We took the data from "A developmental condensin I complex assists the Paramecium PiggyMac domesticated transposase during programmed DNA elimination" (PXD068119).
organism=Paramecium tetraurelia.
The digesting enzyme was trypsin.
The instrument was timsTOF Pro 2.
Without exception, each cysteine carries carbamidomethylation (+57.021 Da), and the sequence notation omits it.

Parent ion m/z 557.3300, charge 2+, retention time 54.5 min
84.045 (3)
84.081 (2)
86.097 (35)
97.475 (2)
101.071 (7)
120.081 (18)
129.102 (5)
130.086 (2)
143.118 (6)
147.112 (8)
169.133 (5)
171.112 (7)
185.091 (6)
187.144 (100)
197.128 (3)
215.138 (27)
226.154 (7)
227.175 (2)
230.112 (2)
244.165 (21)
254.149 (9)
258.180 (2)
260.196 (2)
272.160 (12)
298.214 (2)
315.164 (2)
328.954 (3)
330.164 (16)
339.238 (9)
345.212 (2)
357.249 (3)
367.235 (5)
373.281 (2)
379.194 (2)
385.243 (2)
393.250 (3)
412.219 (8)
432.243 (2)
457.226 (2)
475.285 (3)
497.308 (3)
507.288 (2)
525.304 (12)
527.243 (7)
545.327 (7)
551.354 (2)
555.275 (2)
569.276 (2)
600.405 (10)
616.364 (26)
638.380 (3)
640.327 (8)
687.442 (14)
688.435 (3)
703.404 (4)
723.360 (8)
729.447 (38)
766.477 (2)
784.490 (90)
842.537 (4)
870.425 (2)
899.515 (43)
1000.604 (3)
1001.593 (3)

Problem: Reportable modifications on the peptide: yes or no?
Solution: No reportable modification.

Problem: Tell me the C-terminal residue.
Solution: The residue is lysine (K).

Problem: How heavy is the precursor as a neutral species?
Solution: Take the m/z, subtract 1.00728, multiply what remains by 2, and you get 1112.645 Da.

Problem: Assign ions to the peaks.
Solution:
y1: 147.112
y2: 260.196
y3: 373.281
y6: 600.405
y7: 687.442
y8: 784.490
y9: 899.515
b2: 215.138
b3: 330.164
y1-H2O: 129.102
y1-NH3: 130.086
y8-H2O: 766.477
b2-H2O: 197.128
b8-H2O: 723.360
a2: 187.144
int(GL-CO): 143.118
int(GL): 171.112
int(PS): 185.091
int(LI): 227.175
int(SGGL): 315.164
int(PSGGL): 412.219
int(PSGGLI): 525.304
K-NH3 immonium: 84.081
L/I immonium: 86.097

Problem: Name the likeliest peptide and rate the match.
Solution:
1. TLDPSGGLILK | 0.99

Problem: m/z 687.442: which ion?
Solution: Ion y7 is the peak at m/z 687.442: the last 7 residues (SGGLILK), charge 1+.

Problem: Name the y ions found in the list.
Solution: y1, y2, y3, y6, y7, y8 and y9.

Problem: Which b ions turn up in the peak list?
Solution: b2 and b3.